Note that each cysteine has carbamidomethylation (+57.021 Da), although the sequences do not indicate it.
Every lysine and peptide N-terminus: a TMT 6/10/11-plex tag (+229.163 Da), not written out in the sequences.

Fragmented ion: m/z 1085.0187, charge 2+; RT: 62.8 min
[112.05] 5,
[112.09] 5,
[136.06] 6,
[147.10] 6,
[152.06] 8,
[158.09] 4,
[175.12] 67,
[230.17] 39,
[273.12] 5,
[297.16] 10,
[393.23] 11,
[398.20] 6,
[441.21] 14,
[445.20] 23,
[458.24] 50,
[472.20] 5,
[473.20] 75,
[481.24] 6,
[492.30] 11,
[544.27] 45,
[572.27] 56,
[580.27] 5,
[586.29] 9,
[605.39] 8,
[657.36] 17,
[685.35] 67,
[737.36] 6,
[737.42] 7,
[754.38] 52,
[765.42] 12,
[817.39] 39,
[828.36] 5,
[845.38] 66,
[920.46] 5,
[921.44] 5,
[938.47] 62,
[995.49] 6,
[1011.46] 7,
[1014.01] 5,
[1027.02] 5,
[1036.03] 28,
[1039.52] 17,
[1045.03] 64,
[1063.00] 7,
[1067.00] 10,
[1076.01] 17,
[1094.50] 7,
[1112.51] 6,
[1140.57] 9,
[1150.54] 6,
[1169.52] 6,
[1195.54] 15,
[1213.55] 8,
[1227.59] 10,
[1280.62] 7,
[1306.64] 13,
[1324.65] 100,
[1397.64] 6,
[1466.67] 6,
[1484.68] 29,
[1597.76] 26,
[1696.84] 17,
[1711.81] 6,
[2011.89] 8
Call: Y(ph)VLCPSTTPSPAQPADR (99%)
Mods: phosphorylation on Y1; Formula: C88[13C]4H147N23[15N]O32PS; Calculated mass: 2168.0176 Da; Error: +2.4 ppm; Intensity explained: 82%; Cleavages seen: 12 of 16; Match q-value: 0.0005
Peak assignments:
- y1, 175.12
- y4, 458.24
- y5, 586.29
- y7, 754.38
- y9, 938.47
- y10, 1039.52
- y11, 1140.57
- y12, 1227.59
- y13, 1324.65
- y14, 1484.68
- y15, 1597.76
- y16, 1696.84
- b1, 473.20
- b2, 572.27
- b3, 685.35
- b4, 845.38
- b13, 1711.81
- y1-NH3, 158.09
- y2-NH3, 273.12
- y4-NH3, 441.21
- y7-NH3, 737.36
- y9-H2O, 920.46
- y9-NH3, 921.44
- y13-H2O, 1306.64
- y14-H2O, 1466.67
- b6-H2O, 1011.46
- b7-H2O, 1112.51
- b8-H2O, 1213.55
- b10-H2O, 1397.64
- a1, 445.20
- a2, 544.27
- a3, 657.36
- a4, 817.39
- p-H3PO4++, 1036.03
- p-H2O++, 1076.01
- int. PAQ, 297.16
- int. PSPAQ, 481.24
- int. PAQPAD, 580.27
- immonium R-NH3, 112.09
- tag ion, 230.17

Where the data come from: Biological source: Homo sapiens. Experimental condition: strain: patient-derived xenograft line GBM22; material: glioblastoma xenograft tumour tissue; health: glioblastoma; method: TMT6plex labelling. Cleavage enzyme: trypsin. Dissociation method: HCD.